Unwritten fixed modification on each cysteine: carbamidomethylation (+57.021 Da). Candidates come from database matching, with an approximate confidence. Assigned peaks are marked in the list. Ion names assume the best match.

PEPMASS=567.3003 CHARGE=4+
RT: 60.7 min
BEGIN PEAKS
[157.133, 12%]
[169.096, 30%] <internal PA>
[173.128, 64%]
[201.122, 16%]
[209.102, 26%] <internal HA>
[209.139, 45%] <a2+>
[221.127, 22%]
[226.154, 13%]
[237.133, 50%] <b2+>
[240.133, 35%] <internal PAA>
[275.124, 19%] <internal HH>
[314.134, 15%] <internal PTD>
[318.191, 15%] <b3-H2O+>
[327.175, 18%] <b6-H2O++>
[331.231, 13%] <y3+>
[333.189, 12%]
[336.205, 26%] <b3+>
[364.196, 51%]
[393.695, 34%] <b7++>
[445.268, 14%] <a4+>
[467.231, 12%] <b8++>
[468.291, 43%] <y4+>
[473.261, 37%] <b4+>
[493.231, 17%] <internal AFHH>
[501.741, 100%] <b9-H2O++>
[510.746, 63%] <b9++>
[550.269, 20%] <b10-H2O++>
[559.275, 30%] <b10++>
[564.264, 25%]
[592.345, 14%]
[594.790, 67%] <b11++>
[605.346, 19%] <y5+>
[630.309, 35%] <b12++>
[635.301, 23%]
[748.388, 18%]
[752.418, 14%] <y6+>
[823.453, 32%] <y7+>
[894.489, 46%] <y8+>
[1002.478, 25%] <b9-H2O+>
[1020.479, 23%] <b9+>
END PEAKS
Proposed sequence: HVVHPTDFSPAALAAFHHALK
Reliability: near certain, 99%
Elemental formula: C106H156N30O26; Theoretical neutral mass: 2265.1807 Da; Error: -3.8 ppm; Explained intensity: 77%; Backbone bonds with an ion: 15 of 20; Source protein: Putative Universal stress protein (NITMOv2_2991, A0A0K2GEL7); Order taken from the database: H1-V2, P5-D7, A19-K21

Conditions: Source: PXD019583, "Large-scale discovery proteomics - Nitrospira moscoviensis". The specimen is from Nitrospira moscoviensis. Sample conditions: run type: fraction series; strain: M-1; genome: NZ_CP011801.1; material: cells; medium: NOB mineral salts medium with nitrite; setting: membrane bioreactor, steady state; extract: soluble protein fraction, high pH reversed-phase fractionated; fraction: high pH fraction 8. The protease here was trypsin. MS used: Q Exactive.